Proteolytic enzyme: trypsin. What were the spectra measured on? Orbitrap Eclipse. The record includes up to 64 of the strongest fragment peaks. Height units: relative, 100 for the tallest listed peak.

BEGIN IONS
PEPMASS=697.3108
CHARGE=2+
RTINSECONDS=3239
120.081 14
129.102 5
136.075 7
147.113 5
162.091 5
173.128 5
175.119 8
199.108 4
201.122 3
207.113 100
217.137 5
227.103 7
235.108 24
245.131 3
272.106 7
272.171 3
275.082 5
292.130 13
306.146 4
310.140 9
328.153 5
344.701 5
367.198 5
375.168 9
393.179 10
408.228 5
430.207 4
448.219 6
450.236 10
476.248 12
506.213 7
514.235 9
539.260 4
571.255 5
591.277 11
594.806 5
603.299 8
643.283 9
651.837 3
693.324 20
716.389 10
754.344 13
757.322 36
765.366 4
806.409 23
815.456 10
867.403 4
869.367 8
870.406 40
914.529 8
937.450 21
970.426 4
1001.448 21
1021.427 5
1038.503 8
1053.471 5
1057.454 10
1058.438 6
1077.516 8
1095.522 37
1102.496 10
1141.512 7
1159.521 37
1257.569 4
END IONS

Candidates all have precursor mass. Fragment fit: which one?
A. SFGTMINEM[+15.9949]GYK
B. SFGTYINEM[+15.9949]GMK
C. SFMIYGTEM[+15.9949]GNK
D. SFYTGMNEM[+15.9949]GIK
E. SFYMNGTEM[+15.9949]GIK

Chosen: A (SFGTMINEM[+15.9949]GYK). b and y ions matched: 12 for A, 7 for B, 3 for C, 3 for D and 3 for E.

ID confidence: almost certain, 99%
Identified fragments: 120.08 -> immonium F, 129.10 -> y_1-H2O, 136.08 -> immonium Y, 147.11 -> y_1, 207.11 -> a_2, 217.14 -> int MI-CO, 235.11 -> b_2, 245.13 -> int MI, 292.13 -> b_3, 306.15 -> int FGT, 367.20 -> y_3, 375.17 -> b_4-H2O, 393.18 -> b_4, 450.24 -> y_4-CH4SO, 506.21 -> b_5-H2O, 514.24 -> y_4, 571.26 -> y_10-H2O^2, 643.28 -> y_5, 693.32 -> y_6-CH4SO, 757.32 -> y_6, 806.41 -> y_7-CH4SO, 870.41 -> y_7, 937.45 -> y_8-CH4SO, 1001.45 -> y_8, 1038.50 -> y_9-CH4SO, 1095.52 -> y_10-CH4SO, 1102.50 -> y_9, 1141.51 -> y_10-H2O, 1159.52 -> y_10